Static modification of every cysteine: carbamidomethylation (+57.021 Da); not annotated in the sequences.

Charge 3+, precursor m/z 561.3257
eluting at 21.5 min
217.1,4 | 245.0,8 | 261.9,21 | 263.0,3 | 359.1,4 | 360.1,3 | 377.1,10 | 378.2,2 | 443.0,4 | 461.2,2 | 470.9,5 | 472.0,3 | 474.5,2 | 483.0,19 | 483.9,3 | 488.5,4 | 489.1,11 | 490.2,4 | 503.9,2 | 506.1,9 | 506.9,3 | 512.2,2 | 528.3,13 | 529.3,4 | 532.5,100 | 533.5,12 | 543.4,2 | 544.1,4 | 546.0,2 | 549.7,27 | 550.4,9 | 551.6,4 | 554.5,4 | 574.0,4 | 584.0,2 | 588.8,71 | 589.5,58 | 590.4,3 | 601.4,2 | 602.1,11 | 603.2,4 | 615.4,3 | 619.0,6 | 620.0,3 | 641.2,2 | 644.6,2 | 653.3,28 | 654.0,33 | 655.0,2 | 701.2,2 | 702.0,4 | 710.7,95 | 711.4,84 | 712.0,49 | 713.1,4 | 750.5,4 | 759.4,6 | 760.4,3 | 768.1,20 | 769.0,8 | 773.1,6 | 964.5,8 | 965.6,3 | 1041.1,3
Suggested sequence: FNDEIVPILIPQRK (very strong, 99%)
Calculated monoisotopic mass: 1680.9563 Da
Error: -0.6 ppm
Share of listed intensity explained: 55%
Bonds covered: 8 of 13
Measured neutral mass: 1680.955 Da
Identified fragments:
217.1,4 [unknown] | 245.0,8 [b2-NH3] | 261.9,21 [b2] | 263.0,3 [unknown] | 359.1,4 [b3-H2O] | 360.1,3 [unknown] | 377.1,10 [b3] | 378.2,2 [b3 isotope] | 443.0,4 [unknown] | 461.2,2 [unknown] | 470.9,5 [unknown] | 472.0,3 [unknown] | 474.5,2 [unknown] | 483.0,19 [y8^2+] | 483.9,3 [unknown] | 488.5,4 [unknown] | 489.1,11 [b4-NH3] | 490.2,4 [b4-NH3 isotope] | 503.9,2 [unknown] | 506.1,9 [b4] | 506.9,3 [b4 isotope] | 512.2,2 [unknown] | 528.3,13 [y4] | 529.3,4 [y4 isotope] | 532.5,100 [y9^2+] | 533.5,12 [unknown] | 543.4,2 [unknown] | 544.1,4 [unknown] | 546.0,2 [unknown] | 549.7,27 [unknown] | 550.4,9 [unknown] | 551.6,4 [unknown] | 554.5,4 [unknown] | 574.0,4 [unknown] | 584.0,2 [unknown] | 588.8,71 [y10^2+] | 589.5,58 [unknown] | 590.4,3 [unknown] | 601.4,2 [unknown] | 602.1,11 [b5-NH3] | 603.2,4 [b5-NH3 isotope] | 615.4,3 [unknown] | 619.0,6 [b5] | 620.0,3 [b5 isotope] | 641.2,2 [y5] | 644.6,2 [unknown] | 653.3,28 [y11^2+] | 654.0,33 [unknown] | 655.0,2 [unknown] | 701.2,2 [b6-NH3] | 702.0,4 [unknown] | 710.7,95 [y12^2+] | 711.4,84 [unknown] | 712.0,49 [unknown] | 713.1,4 [unknown] | 750.5,4 [unknown] | 759.4,6 [unknown] | 760.4,3 [unknown] | 768.1,20 [y13^2+] | 769.0,8 [unknown] | 773.1,6 [unknown] | 964.5,8 [y8] | 965.6,3 [y8 isotope] | 1041.1,3 [unknown]

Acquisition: Digested with trypsin. The instrument was LTQ Orbitrap. Fragments were measured at unit resolution, so match them within 0.5 m/z.